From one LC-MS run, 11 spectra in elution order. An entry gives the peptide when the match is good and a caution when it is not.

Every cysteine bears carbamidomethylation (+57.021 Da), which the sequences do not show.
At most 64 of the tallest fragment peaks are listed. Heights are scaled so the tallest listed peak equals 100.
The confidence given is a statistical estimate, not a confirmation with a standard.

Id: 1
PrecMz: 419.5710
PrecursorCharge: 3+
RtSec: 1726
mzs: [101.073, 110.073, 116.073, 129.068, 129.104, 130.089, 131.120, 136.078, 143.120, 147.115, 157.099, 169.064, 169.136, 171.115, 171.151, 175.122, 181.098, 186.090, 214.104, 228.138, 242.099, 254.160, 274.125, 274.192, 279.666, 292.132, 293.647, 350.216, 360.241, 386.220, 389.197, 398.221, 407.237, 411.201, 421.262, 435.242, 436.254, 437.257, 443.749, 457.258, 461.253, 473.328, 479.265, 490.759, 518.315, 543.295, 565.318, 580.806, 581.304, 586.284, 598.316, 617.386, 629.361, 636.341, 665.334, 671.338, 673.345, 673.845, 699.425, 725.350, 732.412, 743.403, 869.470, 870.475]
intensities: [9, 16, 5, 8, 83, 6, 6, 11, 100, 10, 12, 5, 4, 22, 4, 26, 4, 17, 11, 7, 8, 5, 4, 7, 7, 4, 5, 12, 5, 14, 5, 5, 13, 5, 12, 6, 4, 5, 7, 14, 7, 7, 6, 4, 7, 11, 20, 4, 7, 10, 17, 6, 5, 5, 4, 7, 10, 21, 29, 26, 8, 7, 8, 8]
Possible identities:
  GLGAGSNPEIGRK isolated at M+1 (99%)
Formula: C52H90N18O18
Calculated mass: 1254.6680 Da
Explained intensity: 43%
Protein: Cell division protein FtsZ (ftsZ, A0AAW8R9A9)
Residues: 69-81
Order not shown by the fragments: G1-L2, G5-S6, P8-E9, G11-R12
Peak annotations:
129.104	y1-H2O
130.089	y1-NH3
143.120	a2
147.115	y1
171.115	b2
186.090	GAG internal
228.138	b3
350.216	y6++
360.241	y3
407.237	y7++
473.328	y4
479.265	y9++
543.295	y11++
699.425	y6

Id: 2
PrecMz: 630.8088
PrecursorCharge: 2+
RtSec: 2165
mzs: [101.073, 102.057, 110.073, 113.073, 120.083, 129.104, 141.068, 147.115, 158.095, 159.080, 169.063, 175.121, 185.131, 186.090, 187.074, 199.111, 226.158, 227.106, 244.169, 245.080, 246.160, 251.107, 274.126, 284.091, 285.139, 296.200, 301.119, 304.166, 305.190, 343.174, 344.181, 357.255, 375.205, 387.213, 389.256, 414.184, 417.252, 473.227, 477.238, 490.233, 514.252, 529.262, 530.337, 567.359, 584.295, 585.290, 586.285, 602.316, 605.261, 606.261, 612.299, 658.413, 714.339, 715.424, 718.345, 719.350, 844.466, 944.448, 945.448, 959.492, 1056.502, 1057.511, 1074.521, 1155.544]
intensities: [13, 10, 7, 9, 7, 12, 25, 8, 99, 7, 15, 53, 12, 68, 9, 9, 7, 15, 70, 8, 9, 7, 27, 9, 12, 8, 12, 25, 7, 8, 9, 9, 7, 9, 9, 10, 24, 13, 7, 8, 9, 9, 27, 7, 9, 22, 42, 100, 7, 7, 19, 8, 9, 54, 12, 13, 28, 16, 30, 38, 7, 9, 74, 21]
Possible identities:
  NADDEGQLLER isolated at M+1 (99%)
Formula: C50H82N16O22
Calculated mass: 1258.5790 Da
Explained intensity: 45%
Protein: PIN/TRAM domain-containing protein (CKN69_03390, A0A2R7ZR79)
Residues: 147-157
Order not shown by the fragments: N1-A2, G6-Q7
Peak annotations:
101.073	immonium Q
102.057	immonium E
158.095	a2
169.063	b2-NH3
175.121	y1
186.090	b2
284.091	b3-NH3
301.119	b3
304.166	y2
417.252	y3
530.337	y4
715.424	y6
844.466	y7
959.492	y8
1056.502	y9-H2O
1057.511	y9-H2O isotope
1074.521	y9

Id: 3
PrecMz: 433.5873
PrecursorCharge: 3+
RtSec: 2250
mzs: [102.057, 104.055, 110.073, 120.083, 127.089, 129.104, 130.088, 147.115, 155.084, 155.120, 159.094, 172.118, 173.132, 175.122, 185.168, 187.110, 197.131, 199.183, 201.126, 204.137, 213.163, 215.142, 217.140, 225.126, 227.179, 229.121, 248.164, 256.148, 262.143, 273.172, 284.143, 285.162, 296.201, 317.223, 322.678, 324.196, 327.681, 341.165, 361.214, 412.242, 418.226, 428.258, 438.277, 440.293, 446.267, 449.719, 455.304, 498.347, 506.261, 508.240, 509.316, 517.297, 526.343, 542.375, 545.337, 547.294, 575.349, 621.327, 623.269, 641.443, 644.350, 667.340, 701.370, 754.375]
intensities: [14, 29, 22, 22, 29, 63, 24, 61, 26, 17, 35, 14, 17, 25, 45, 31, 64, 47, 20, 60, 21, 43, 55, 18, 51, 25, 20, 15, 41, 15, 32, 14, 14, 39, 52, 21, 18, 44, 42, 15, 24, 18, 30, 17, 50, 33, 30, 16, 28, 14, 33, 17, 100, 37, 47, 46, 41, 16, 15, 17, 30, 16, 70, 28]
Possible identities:
  KIVNAAGPWVDK isolated at M+1 (99%)
Formula: C60H96N16O16
Calculated mass: 1296.7190 Da
Explained intensity: 36%
Order not shown by the fragments: K1-N4
Peak annotations:
129.104	y1-H2O
130.088	y1-NH3
147.115	y1
159.094	immonium W
262.143	y2
285.162	VNA internal
322.678	y5++
341.165	GPW internal
361.214	y3
438.277	b4-NH3
455.304	b4
498.347	a5
509.316	b5-NH3
526.343	b5
547.294	y4
644.350	y5
701.370	y6

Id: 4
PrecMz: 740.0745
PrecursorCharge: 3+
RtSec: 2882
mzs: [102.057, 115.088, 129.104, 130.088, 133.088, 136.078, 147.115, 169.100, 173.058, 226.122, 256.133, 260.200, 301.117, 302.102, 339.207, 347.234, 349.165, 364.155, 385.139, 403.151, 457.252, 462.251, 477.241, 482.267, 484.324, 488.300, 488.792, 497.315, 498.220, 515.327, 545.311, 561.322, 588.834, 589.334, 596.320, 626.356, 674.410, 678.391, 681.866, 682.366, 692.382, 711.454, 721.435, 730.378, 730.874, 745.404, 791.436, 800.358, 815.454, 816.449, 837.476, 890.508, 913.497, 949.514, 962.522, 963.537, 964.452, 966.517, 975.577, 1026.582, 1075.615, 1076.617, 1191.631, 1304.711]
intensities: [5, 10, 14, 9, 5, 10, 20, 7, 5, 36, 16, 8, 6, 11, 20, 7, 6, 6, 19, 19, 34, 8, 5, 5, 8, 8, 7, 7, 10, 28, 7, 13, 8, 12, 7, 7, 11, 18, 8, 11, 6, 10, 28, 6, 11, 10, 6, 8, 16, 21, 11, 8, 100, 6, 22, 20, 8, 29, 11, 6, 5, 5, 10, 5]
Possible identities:
  PNHIVLYEPQIPANTGNIAR isolated at M+1 (90%)
Formula: C99H157N29O29
Calculated mass: 2216.1702 Da
Explained intensity: 41%
Protein: Putative tRNA (cytidine(34)-2'-O)-methyltransferase (trmL, A0A4R9CJE0)
Residues: 2-21
Order not shown by the fragments: P1-H3, P9-Q10, N14-R20
Peak annotations:
102.057	immonium E
136.078	immonium Y
339.207	PQI internal
349.165	b3
457.252	y9++
462.251	b4
561.322	b5
596.320	b10++
626.356	y12++
674.410	b6
681.866	y13-H2O++
682.366	y13-NH3++
692.382	b12-H2O++
745.404	y7
816.449	y8
837.476	b7
913.497	y9
966.517	b8
1026.582	y10
1191.631	b10
1304.711	b11

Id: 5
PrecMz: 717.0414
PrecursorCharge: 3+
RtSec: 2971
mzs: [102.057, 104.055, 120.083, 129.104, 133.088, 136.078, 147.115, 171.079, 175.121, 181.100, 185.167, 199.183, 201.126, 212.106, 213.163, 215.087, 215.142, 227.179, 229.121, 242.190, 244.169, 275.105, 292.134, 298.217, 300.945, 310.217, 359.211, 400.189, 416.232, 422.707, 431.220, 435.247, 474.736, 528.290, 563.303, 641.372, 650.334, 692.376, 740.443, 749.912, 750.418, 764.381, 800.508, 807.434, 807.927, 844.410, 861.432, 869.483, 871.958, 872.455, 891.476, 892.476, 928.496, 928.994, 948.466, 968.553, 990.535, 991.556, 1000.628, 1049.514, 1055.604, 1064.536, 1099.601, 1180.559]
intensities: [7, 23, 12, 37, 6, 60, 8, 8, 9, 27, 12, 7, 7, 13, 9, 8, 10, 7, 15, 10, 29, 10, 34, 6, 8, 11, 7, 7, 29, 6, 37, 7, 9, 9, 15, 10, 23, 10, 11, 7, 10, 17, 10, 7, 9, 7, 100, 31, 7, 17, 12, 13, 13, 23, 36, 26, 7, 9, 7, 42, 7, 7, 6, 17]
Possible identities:
  LKNGDIVEVMTSPNSFGPSR isolated at M+1 (99%)
Formula: C92H150N26O31S
Calculated mass: 2147.0681 Da
Explained intensity: 59%
Order not shown by the fragments: L1-K2, N3-D5, P18-S19
Peak annotations:
102.057	immonium E
104.055	immonium M
120.083	immonium F
175.121	y1
185.167	IV-CO internal
201.126	DI-CO internal
212.106	PN internal
213.163	IV internal
229.121	DI internal
242.190	b2
292.134	SFG internal
359.211	y3
400.189	NGDI internal
416.232	y4
422.707	y8-NH3++
431.220	y8++
435.247	b8++
474.736	y9++
528.290	b5
563.303	y5
641.372	b6
650.334	y6
740.443	b7
764.381	y7
844.410	y8-NH3
861.432	y8
869.483	b8
948.466	y9
968.553	b9
1049.514	y10
1099.601	b10
1180.559	y11

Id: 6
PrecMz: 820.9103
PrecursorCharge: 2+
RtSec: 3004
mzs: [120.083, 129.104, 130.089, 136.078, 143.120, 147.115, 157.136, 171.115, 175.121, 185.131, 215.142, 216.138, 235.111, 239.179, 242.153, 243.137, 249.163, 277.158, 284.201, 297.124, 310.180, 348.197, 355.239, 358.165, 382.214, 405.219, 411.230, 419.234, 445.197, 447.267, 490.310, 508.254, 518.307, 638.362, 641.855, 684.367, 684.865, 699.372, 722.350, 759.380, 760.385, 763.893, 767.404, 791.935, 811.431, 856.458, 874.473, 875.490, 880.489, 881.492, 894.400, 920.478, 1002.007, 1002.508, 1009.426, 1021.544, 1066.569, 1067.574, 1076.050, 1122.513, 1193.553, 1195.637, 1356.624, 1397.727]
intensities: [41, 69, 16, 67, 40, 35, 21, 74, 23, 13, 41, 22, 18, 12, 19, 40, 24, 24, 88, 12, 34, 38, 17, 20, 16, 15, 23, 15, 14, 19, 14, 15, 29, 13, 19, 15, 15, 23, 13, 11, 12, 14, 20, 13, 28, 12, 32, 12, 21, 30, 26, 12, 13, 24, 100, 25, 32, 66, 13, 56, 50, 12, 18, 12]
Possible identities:
  ALSEAM(+15.99)FGSEEALIR isolated at M+1 (25%)
  something unlisted (75%)
Peak annotations:
120.083	immonium F
157.136	a2
175.121	y1
185.131	b2
856.458	y8-H2O
874.473	y8
1021.544	y9

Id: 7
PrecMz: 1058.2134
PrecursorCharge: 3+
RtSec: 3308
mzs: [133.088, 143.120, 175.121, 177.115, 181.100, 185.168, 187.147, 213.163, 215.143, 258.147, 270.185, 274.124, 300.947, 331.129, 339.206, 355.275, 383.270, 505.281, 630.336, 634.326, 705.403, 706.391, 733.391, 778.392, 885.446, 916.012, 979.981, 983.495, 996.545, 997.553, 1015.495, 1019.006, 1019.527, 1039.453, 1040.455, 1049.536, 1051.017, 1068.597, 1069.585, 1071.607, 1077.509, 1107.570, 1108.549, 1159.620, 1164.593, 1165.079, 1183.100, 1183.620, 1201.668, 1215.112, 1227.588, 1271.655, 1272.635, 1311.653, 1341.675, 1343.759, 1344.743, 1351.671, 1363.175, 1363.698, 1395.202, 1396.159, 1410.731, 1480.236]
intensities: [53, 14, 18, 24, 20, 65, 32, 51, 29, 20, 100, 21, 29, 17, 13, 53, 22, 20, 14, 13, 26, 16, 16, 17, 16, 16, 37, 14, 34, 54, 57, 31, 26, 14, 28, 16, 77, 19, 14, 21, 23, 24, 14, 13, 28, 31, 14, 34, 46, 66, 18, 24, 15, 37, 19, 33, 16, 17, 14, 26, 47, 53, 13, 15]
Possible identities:
  VIGISCITNLAAGM(+15.99)QATLNHEEVVETTQR isolated at M+1 (99%)
Formula: C132H223N39O47S2
Calculated mass: 3170.5700 Da
Explained intensity: 49%
Order not shown by the fragments: V1-I2, G13-A16, T17-L18, N19-V23, T26-Q28
Peak annotations:
175.121	y1
185.168	a2
213.163	b2
258.147	GIS internal
270.185	b3
355.275	a4
383.270	b4
505.281	y4
630.336	b6
634.326	y5
733.391	y6
778.392	y13++
979.981	y17++
983.495	y18-CH4SO++
1015.495	y18++
1051.017	y19++
1071.607	b10
1107.570	y20++
1164.593	y21++
1183.100	y22-CH4SO++
1215.112	y22++
1271.655	y23++
1341.675	y11
1351.671	y24++
1363.175	y25-CH4SO++
1395.202	y25++
1480.236	y27++

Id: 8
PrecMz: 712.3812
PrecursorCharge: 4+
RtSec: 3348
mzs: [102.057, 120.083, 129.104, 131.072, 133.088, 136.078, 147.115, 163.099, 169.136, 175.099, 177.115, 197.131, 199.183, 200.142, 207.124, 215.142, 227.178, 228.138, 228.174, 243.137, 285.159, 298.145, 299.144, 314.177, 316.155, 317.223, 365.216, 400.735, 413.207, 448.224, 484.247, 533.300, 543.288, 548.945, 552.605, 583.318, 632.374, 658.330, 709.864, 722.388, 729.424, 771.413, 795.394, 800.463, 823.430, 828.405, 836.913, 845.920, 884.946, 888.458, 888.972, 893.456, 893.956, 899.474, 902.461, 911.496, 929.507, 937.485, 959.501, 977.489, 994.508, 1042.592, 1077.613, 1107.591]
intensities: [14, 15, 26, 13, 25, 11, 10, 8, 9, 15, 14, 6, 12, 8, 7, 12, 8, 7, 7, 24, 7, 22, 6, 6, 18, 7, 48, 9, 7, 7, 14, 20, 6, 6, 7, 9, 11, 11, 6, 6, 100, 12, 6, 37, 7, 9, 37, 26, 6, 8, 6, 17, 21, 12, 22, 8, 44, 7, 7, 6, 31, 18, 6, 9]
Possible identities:
  KVWEDIQKDFENGTIIEAPVTDAVK isolated at M+1 (99%)
Formula: C128H201N31O42
Calculated mass: 2844.4545 Da
Explained intensity: 73%
Order not shown by the fragments: K1-V2, W3-D5, K8-E11, N12-G13, T21-D22, A23-V24
Peak annotations:
102.057	immonium E
120.083	immonium F
129.104	y1-H2O
147.115	y1
169.136	PV-CO internal
197.131	PV internal
199.183	II-CO internal
215.142	TI internal
227.178	II internal
228.174	b2
243.137	IE internal
298.145	EAP internal
314.177	IEA internal
316.155	VTD internal
317.223	y3
365.216	y7++
400.735	y8++
413.207	PVTD internal
484.247	PVTDA internal
533.300	y5
583.318	PVTDAV internal
632.374	y6
658.330	b5
709.864	b11++
729.424	y7
771.413	b6
795.394	b13++
800.463	y8
836.913	b14-H2O++
845.920	b14++
893.456	b15-H2O++
893.956	b15-NH3++
899.474	b7
902.461	b15++
911.496	y9-H2O
929.507	y9
1042.592	y10

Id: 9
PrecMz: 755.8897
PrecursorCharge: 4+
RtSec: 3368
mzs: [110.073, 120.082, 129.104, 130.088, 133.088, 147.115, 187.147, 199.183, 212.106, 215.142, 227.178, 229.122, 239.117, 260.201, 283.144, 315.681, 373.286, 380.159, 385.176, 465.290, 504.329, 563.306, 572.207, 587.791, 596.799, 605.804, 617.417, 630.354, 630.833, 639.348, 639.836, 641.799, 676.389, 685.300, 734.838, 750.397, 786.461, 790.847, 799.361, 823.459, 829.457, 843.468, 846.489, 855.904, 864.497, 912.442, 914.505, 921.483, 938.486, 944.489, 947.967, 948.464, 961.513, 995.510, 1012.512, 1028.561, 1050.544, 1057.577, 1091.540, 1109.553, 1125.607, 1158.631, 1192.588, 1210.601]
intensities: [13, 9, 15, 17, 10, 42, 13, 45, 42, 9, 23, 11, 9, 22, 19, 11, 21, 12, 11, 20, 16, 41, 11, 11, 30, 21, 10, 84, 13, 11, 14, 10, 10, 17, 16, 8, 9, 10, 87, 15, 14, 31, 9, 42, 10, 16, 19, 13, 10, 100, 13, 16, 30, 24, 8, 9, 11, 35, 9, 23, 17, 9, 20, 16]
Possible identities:
  NNGGGHVNHTFFWEILAPNAGGVPTGEVK isolated at M+1 (90%)
Formula: C136H199N39O40
Calculated mass: 3018.4737 Da
Explained intensity: 41%
Order not shown by the fragments: N1-F12, P18-N19, G21-V23, P24-V28
Peak annotations:
110.073	immonium H
120.082	immonium F
129.104	y1-H2O
130.088	y1-NH3
147.115	y1
283.144	APN internal
315.681	y6++
385.176	PTGE internal
563.306	y12++
630.354	y6
641.799	b12++
734.838	b13++
790.847	b14-NH3++
799.361	b14++
843.468	y9
855.904	b15++
912.442	b16++
914.505	y10
947.967	b17++
948.464	b17++ isotope
1125.607	y12

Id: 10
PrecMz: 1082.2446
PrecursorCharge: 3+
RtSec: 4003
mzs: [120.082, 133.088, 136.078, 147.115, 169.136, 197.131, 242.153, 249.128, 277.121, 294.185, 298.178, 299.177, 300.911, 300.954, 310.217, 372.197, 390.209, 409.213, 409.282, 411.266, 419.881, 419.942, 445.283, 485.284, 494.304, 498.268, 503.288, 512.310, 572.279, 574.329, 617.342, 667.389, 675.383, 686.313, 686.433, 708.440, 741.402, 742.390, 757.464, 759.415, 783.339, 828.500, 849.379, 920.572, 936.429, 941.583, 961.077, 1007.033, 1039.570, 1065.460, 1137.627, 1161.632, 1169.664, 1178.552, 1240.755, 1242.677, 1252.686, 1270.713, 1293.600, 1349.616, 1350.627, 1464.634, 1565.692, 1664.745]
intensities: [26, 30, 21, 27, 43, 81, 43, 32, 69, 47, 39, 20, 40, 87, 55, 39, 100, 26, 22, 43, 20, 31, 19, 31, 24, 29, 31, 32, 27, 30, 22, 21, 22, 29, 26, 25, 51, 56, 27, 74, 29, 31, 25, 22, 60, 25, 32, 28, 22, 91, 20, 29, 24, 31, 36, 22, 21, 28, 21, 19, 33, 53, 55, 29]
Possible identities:
  EFLIANAPSIITPVIVTN(+0.98)GNIESYNYDFK isolated at M+1 (90%)
Formula: C150H227N33O47
Calculated mass: 3242.6387 Da
Explained intensity: 69%
Protein: PTS sugar transporter subunit IIABC (CKN69_02750, A0A2R8A4A2)
Residues: 126-154
Order not shown by the fragments: E1-F2, N6-A7, P8-I11, P13-I15, G19-N20
Peak annotations:
120.082	immonium F
136.078	immonium Y
147.115	y1
169.136	PV-CO internal
197.131	PV internal
249.128	a2
277.121	b2
294.185	y2
298.178	PSI internal
299.177	IAN internal
310.217	PVI internal
372.197	b3-H2O
390.209	b3
409.213	y3
409.282	PVIV internal
411.266	PSII internal
445.283	FLIA internal
485.284	b4-H2O
503.288	b4
512.310	PSIIT internal
572.279	y4
574.329	b5
686.313	y5
741.402	b7-H2O
742.390	b7-NH3
759.415	b7
783.339	y13++
849.379	y6
936.429	y7
1039.570	b10-NH3
1065.460	y8
1169.664	b11
1178.552	y9
1252.686	b12-H2O
1270.713	b12
1349.616	y11
1350.627	y11 isotope
1464.634	y12
1565.692	y13
1664.745	y14

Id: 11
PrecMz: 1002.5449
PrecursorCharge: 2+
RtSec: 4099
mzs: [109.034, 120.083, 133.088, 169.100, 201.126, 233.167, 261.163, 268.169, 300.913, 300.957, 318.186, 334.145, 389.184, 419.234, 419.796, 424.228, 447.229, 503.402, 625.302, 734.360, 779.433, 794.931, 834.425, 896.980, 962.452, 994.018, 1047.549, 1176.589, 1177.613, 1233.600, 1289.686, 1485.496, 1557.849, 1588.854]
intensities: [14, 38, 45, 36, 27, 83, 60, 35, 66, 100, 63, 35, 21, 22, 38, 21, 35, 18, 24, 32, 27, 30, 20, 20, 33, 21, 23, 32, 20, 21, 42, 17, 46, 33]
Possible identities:
  IFGEPAVIETLVFYYNK isolated at M+1 (90%)
Formula: C98H143N19O26
Calculated mass: 2002.0452 Da
Explained intensity: 43%
Order not shown by the fragments: I1-F2, P5-V7, T10-V12, F13-Y14, Y15-K17
Peak annotations:
120.083	immonium F
233.167	a2
261.163	b2
268.169	PAV internal
318.186	b3
334.145	FGE internal
419.234	a4
424.228	y3
447.229	b4
734.360	y5
1047.549	y8
1176.589	y9
1289.686	y10

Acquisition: Conditions of this sample: material: bacterial cells; medium: meat simulation medium; time: exponential growth phase. Digestion enzyme: trypsin. The measurements used Q Exactive HF-X as the mass spectrometer and HCD for fragmentation.